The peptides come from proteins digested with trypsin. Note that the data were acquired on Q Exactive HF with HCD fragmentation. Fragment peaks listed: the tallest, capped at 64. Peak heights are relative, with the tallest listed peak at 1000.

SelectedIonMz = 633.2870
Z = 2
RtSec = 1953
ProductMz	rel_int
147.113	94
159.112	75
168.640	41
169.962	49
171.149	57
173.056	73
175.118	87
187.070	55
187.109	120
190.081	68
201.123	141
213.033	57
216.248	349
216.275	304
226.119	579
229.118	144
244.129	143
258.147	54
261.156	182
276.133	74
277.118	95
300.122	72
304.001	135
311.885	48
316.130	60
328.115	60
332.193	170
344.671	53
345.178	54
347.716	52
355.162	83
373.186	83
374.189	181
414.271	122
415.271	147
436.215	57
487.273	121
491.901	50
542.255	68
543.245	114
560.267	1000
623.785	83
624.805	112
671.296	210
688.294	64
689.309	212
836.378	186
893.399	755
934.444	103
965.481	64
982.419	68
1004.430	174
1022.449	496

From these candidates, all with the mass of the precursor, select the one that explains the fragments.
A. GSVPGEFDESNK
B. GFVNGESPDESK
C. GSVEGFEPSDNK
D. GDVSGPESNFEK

GSVEGFEPSDNK (C). How many b and y ions does each candidate match? 4 for A, 1 for B, 8 for C and 2 for D.

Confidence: very high, 99%
Interpreted peaks:
m/z 147.113: y1
m/z 159.112: SV-CO internal
m/z 187.070: EG internal
m/z 187.109: SV internal
m/z 201.123: VE-CO internal
m/z 226.119: b3-H2O
m/z 229.118: VE internal
m/z 244.129: b3
m/z 261.156: y2
m/z 277.118: FE internal
m/z 300.122: PSD internal
m/z 355.162: b4-H2O
m/z 542.255: y5-H2O
m/z 543.245: y5-NH3
m/z 560.267: y5
m/z 671.296: y6-H2O
m/z 688.294: b7-H2O
m/z 689.309: y6
m/z 836.378: y7
m/z 893.399: y8
m/z 1004.430: y9-H2O
m/z 1022.449: y9